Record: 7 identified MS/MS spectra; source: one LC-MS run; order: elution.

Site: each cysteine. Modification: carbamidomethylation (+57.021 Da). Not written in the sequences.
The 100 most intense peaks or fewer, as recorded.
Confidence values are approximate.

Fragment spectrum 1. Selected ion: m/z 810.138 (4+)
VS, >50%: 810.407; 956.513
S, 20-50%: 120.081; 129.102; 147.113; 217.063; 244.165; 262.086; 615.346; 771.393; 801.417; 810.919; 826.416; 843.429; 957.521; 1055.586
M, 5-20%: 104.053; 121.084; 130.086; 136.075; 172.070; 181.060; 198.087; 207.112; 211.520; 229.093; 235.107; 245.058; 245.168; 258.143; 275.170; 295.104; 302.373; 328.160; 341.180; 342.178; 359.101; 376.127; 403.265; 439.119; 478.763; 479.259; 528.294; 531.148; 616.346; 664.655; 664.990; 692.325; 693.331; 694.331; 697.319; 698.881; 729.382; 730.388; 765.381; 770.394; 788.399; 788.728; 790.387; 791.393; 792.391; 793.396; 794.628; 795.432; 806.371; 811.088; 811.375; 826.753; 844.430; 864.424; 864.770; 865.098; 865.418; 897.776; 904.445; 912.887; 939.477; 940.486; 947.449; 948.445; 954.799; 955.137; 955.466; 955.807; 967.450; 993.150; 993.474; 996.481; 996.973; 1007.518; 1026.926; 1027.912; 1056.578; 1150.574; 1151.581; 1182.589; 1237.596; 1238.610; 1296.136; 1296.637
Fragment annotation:
147.113	y1
275.170	y2
403.265	y3
615.346	y5
729.382	y6
843.429	y7
956.513	y8
478.763	y8(2+)
1055.586	y9
528.294	y9(2+)
698.881	y13(2+)
788.399	y21(3+)
1238.610	y22(2+)
1296.136	y23(2+)
864.424	y23(3+)
954.799	y26(3+)
262.086	b2
376.127	b3
129.102	y1-H2O
130.086	y1-NH3
258.143	y2-NH3
826.416	y7-NH3
939.477	y8-NH3
198.087	b2-CH4SO
245.058	b2-NH3
359.101	b3-NH3
531.148	b5-NH3
912.887	b16-NH3(2+)
1026.926	b19-NH3(2+)
172.070	int. NG
229.093	int. NN
328.160	int. VGGN
341.180	int. PDK
342.178	int. INN
104.053	immonium M
136.075	immonium Y
479.259	y8(2+)+i
616.346	y5+i
730.388	y6+i
788.728	y21(3+)+i
844.430	y7+i
864.770	y23(3+)+i
865.098	y23(3+)+2i
865.418	y23(3+)+3i
940.486	y8-NH3+i
955.137	y26(3+)+i
955.466	y26(3+)+2i
955.807	y26(3+)+3i
957.521	y8+i
1056.578	y9+i
1296.637	y23(2+)+i
Top hit: M(ox)NNGDVDLTNDRYSMVGGNLVINNPDKQK (prob. 0.99)
Chemical formula: C133H217N41O49S2

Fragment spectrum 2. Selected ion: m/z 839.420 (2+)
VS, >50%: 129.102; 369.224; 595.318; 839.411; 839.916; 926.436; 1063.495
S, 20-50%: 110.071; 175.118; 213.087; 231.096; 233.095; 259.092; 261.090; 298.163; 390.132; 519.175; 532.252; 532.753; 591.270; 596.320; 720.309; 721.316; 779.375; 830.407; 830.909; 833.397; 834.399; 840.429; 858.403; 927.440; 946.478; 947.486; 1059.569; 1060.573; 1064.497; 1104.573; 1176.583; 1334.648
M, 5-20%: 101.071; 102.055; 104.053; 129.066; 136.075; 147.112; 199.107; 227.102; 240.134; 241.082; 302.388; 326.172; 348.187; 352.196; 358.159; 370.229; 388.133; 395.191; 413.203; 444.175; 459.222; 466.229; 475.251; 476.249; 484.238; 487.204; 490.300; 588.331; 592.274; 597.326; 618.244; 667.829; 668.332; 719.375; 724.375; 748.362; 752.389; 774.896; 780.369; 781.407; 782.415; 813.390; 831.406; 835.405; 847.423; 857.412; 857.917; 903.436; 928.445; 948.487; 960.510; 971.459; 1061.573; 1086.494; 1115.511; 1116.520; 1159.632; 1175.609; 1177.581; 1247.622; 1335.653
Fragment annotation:
175.118	y1
490.300	y4
779.375	y6
926.436	y7
1063.495	y8
532.252	y8(2+)
1176.583	y9
1247.622	y10
1334.648	y11
667.829	y11(2+)
724.375	y12(2+)
774.896	y13(2+)
231.096	b2
752.389	b7
213.087	b2-H2O
326.172	b3-H2O
413.203	b4-H2O
484.238	b5-H2O
102.055	a1
830.407	p-H2O(2+)
839.411	p(2+)
110.071	immonium H
532.753	y8(2+)+i
668.332	y11(2+)+i
780.369	y6+i
830.909	p-H2O(2+)+i
831.406	p-H2O(2+)+2i
839.916	p(2+)+i
840.429	p(2+)+2i
927.440	y7+i
928.445	y7+2i
1064.497	y8+i
1177.581	y9+i
1335.653	y11+i
Top hit: ETISALHFCETLTR (prob. 0.99)
Chemical formula: C72H116N20O24S
Likely interfering peptide: VKDQEEELDEQAGSIQMLEQAK, 3+, precursor 840.07. Ions: y1 147.112, y4 475.251, y5 588.331, y6 719.375, y7 847.423, y8 960.510, b8 971.459, b9 1086.494, y10 1104.573, y11 1175.609

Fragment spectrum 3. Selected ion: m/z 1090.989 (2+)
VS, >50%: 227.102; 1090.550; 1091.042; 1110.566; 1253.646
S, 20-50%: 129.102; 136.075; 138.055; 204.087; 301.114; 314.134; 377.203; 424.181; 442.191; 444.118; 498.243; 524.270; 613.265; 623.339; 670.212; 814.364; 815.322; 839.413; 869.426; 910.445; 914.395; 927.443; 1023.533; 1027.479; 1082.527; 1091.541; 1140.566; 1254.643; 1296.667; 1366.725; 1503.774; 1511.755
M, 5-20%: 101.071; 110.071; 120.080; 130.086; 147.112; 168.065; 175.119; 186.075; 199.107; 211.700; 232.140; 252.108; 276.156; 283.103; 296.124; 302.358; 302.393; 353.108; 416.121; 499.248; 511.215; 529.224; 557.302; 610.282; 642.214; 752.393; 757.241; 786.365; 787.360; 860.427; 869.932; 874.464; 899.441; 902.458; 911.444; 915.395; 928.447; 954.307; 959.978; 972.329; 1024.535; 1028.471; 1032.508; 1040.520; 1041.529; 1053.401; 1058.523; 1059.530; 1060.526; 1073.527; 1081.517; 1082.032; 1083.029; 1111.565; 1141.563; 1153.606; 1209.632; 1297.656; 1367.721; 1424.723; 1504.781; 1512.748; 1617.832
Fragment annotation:
147.112	y1
276.156	y2
377.203	y3
524.270	y4
623.339	y5
839.413	y7
910.445	y8
1023.533	y9
1110.566	y10
1209.632	y11
1296.667	y12
1424.723	y13
1511.755	y14
869.426	y16(2+)
444.118	b4
670.212	b6
757.241	b7
972.329	b9
129.102	y1-H2O
130.086	y1-NH3
860.427	y16-H2O(2+)
1053.401	b10-H2O
416.121	a4
642.214	a6
296.124	int. PES-H2O
314.134	int. PES
442.191	int. PESQ
529.224	int. PESQS
101.071	immonium Q
120.080	immonium F
869.932	y16(2+)+i
911.444	y8+i
1024.535	y9+i
1111.565	y10+i
1297.656	y12+i
1512.748	y14+i
Top hit: (pyro)-QDGCPESQSVSLASEVFTEK (prob. 0.99)
Chemical formula: C91H141N23O37S
Likely interfering peptide: VYNWNHIILLVSDDHEGR, 2+, precursor 1090.55. Ions: y1 175.119, y2 232.140, y4 498.243, y5 613.265, b6 814.364, y7 815.322, y8 914.395, b7 927.443, y9 1027.479, b8 1040.520, y10 1140.566, b9 1153.606, y11 1253.646, y12 1366.725, y13 1503.774, y14 1617.832

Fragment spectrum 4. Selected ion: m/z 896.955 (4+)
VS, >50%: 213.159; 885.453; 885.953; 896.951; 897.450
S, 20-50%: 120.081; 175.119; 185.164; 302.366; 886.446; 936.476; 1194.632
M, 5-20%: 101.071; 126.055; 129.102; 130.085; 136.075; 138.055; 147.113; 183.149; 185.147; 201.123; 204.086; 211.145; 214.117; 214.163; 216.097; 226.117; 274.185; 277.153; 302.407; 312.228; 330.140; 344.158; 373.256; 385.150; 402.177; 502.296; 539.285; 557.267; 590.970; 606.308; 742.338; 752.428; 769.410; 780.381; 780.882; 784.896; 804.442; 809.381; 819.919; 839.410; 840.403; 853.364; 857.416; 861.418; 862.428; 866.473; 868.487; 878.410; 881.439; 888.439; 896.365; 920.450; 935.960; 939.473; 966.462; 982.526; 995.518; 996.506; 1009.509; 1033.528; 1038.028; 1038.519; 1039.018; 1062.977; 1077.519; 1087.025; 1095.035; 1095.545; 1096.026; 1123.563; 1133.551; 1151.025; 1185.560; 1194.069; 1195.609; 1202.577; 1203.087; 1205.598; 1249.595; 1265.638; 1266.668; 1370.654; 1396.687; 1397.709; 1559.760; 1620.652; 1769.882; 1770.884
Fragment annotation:
175.119	y1
274.185	y2
373.256	y3
502.296	y4
752.428	y6
866.473	y7
995.518	y8
1123.563	y9
1194.632	y10
1265.638	y11
1559.760	y13
780.381	y13(2+)
1769.882	y15
885.453	y15(2+)
935.960	y16(2+)
1009.509	y17(2+)
1038.028	y18(2+)
1095.035	y19(2+)
1202.577	y21(2+)
939.473	y25(3+)
213.159	b2
312.228	b3
769.410	b8
868.487	b9
982.526	b10
1396.687	b14
1194.069	y21-NH3(2+)
185.164	a2
896.951	p(4+)
1195.609	p(3+)
183.149	int. PL-CO
201.123	int. VT
211.145	int. PL
214.117	int. NV
216.097	int. TN
277.153	int. LY
330.140	int. SQN
344.158	int. QSQ
402.177	int. MAAQ
101.071	immonium Q
120.081	immonium F
136.075	immonium Y
214.163	b2+i
780.882	y13(2+)+i
885.953	y15(2+)+i
886.446	y15(2+)+2i
936.476	y16(2+)+i
996.506	y8+i
1038.519	y18(2+)+i
1039.018	y18(2+)+2i
1095.545	y19(2+)+i
1203.087	y21(2+)+i
1397.709	b14+i
1770.884	y15+i
Top hit: VLVTNGANVNAQSQNGFTPLYMAAQENHLEVVR (prob. 0.99)
Chemical formula: C155H246N46O50S

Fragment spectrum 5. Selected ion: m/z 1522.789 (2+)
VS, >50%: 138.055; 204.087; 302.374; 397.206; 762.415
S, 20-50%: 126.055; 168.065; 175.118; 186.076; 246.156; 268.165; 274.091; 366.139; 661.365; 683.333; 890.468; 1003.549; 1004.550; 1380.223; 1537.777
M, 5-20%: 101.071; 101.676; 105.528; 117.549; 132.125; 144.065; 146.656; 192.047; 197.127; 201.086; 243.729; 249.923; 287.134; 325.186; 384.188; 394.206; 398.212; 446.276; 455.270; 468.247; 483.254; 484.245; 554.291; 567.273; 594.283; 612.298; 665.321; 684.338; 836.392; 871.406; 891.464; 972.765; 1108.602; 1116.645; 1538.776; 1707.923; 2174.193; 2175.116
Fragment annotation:
175.118	y1
246.156	y2
446.276	y4
661.365	y6
762.415	y7
890.468	y8
1003.549	y9
1116.645	y10
1537.777	y13
1707.923	y15
2174.193	y21
287.134	b3
384.188	b4
483.254	b5
554.291	b6
683.333	b7
871.406	b9
665.321	b7-H2O
268.165	int. PVA
325.186	int. QPV
397.206	int. PVAE
484.245	int. PVAES
101.071	immonium Q
398.212	int. PVAE+i
684.338	b7+i
891.464	y8+i
1004.550	y9+i
1538.776	y13+i
Top hit: ASQPVAESTPAGLGAAVYEEILQTSQSIAR (prob. 0.90)
Chemical formula: C131H214N36O47

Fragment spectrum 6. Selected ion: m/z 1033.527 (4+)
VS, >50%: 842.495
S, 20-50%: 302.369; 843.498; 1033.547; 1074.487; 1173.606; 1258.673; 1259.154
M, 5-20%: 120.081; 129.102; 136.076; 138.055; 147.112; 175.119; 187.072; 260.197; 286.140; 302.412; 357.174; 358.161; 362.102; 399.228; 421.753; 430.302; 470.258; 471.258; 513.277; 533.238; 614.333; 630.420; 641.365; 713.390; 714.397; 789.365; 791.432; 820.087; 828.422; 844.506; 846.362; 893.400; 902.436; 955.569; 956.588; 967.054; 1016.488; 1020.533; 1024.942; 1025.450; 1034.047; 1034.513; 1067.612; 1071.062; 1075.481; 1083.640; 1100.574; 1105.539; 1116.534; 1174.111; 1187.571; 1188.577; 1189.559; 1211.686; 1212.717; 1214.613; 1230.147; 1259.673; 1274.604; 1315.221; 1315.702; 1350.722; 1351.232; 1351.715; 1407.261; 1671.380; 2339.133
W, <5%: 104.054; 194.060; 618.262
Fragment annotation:
147.112	y1
260.197	y2
430.302	y4
630.420	y6
842.495	y8
421.753	y8(2+)
955.569	y9
1083.640	y10
1211.686	y11
136.076	b2(2+)
513.277	b4
614.333	b5
713.390	b6
828.422	b7
1074.487	b9
1187.571	b10
1274.604	b11
846.362	b15(2+)
1024.942	b18(2+)
129.102	y1-H2O
358.161	int. LED
362.102	int. DMD
399.228	int. RIE
104.054	immonium M
714.397	b6+i
843.498	y8+i
844.506	y8+2i
956.588	y9+i
1025.450	b18(2+)+i
1075.481	b9+i
1188.577	b10+i
Top hit: NRIETVDMDISGCEALEDLLLSSNMLQQLPDSIGLLK (prob. 0.99)
Chemical formula: C175H296N46O62S3

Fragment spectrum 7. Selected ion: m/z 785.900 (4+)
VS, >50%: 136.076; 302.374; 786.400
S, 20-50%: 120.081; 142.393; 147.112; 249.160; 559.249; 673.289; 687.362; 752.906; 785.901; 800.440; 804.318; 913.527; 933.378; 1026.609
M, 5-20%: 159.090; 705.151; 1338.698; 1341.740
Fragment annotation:
147.112	y1
687.362	y6
800.440	y7
913.527	y8
1026.609	y9
1341.740	y12
752.906	y13(2+)
559.249	b5
673.289	b6
804.318	b7
933.378	b8
785.901	p(4+)
120.081	immonium F
136.076	immonium Y
Top hit: DPFAQNMEISNLYIYDTVLLLANAFHK (prob. 0.90)
Chemical formula: C145H218N34O42S

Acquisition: Species in the dataset: Mus musculus and Rattus norvegicus. Recorded for this sample: material: brain membrane fraction; treatment: none (input membranes); method: Q Exactive HF-X, HCD top25. The proteins underwent trypsin digestion. Peptides were fragmented with HCD.